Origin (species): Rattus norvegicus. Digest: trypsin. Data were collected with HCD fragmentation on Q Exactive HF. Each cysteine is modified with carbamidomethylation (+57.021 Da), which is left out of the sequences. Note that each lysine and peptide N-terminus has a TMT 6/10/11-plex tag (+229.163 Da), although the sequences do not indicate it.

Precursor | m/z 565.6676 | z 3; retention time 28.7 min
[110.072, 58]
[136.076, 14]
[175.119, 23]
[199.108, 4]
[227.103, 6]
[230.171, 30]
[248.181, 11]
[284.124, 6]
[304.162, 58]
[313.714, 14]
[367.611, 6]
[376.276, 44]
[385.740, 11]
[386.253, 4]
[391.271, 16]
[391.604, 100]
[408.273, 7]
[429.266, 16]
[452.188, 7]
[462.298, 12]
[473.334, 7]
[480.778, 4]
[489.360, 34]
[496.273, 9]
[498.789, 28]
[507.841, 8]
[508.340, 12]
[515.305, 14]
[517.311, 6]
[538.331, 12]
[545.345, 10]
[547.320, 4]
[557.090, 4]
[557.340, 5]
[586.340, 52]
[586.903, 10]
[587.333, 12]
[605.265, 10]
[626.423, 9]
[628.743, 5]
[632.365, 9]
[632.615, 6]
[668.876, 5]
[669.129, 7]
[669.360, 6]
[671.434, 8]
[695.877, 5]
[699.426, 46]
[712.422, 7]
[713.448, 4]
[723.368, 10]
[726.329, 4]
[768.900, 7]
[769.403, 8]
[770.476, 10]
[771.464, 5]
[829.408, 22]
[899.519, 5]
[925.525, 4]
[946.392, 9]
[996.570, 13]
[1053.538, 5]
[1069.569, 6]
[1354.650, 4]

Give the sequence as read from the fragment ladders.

Precursor m/z 565.6676 at 3+ works out to 1693.981 Da neutral mass.

y fragments, read from the C-terminus, starting with one water and one proton (19.018):
y1 376.276: +357.258 = K(+229.16)
y2 489.360: +113.084 = L/I
y3 626.423: +137.063 = H
y4 713.448: +87.025 = S
y5 770.476: +57.028 = G
y6 899.519: +129.043 = E
y7 996.570: +97.051 = P
Between the last y ion and the whole peptide (MH+): 698.42 = a gap (residues unknown)

Stepping through the b ions from the N-terminus, beginning from a proton (1.007):
b ion 515.305: +514.298 = a gap, perhaps E + R, or V + W, after taking off the terminal +229.16
b ion 586.340: +71.035 = A
b ion 699.426: +113.086 = L/I
b ion 925.525: +226.099 = a gap, perhaps E + P
b ion 1069.569: +144.044 = a gap, perhaps G + S
Whole peptide (MH+, less water) minus the last b ion: 607.41 = a gap (residues unknown)

What the steps support is [514.298 Da]ALPEGSHLK; they leave the rest open. Leu and Ile weigh the same, so both are written L.

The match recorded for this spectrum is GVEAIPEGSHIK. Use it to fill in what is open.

(+229.16)-GVE weighs 514.295, for the gap of 514.298.
The whole peptide comes to 1693.977 Da, against 1693.981 measured.

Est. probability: 0.99
Fragment ions: 110.072 is immonium H, 230.171 is cleaved tag, 284.124 is int(PEG), 313.714 is y3 2+, 376.276 is y1, 385.740 is y5 2+, 489.360 is y2, 498.789 is y7 2+, 515.305 is b3, 586.340 is b4, 626.423 is y3, 671.434 is a5, 699.426 is b5, 713.448 is y4, 770.476 is y5, 899.519 is y6, 925.525 is b7, 996.570 is y7, 1069.569 is b9